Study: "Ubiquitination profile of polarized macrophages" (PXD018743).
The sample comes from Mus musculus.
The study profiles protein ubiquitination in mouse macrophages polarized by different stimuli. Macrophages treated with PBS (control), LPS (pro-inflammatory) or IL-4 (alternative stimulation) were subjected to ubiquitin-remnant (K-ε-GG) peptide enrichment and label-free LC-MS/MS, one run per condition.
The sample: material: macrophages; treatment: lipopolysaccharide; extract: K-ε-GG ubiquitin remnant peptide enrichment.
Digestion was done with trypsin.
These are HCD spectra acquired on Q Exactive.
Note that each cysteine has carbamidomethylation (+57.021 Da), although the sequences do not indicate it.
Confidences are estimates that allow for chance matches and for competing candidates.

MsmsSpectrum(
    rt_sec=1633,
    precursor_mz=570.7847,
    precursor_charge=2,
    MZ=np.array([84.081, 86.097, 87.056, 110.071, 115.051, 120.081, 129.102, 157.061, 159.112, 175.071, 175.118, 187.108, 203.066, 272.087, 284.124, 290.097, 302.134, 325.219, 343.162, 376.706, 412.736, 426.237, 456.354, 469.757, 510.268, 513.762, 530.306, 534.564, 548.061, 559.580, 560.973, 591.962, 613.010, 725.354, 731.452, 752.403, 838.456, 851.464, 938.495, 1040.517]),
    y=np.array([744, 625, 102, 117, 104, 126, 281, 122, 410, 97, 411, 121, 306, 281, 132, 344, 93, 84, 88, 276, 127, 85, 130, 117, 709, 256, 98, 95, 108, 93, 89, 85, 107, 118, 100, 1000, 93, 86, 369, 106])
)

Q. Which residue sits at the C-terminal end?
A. Arginine, written R.

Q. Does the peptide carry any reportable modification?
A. Yes, it carries a diglycine remnant of ubiquitin on K5.

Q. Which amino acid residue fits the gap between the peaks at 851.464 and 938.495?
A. The interval measures 87.031 and matches serine (S), residue mass 87.032.

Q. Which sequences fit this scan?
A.
1. SDSVK(gg)STFR, probability 99%

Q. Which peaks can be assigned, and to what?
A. y1 (175.12), y4 (510.27), y5 (752.40), y5(2+) (376.71), y6 (851.46), y6(2+) (426.24), y7 (938.50), y7(2+) (469.76), b2 (203.07), b3 (290.10), b3-H2O (272.09), a2 (175.07), SV-CO internal (159.11), SV internal (187.11), DSV-H2O internal (284.12), DSV internal (302.13), immonium F (120.08)

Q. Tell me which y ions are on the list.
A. y1, y4, y5, y6 and y7.

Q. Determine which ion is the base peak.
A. m/z 752.403 is identified as y5, representing the last 5 residues (KSTFR), charge 1+.

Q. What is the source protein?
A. Cell cycle progression protein 1 (Ccpg1, Q640L3), residues 525 to 533.

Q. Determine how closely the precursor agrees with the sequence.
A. m/z calculated: 570.7858. Resulting error: -2.0 ppm.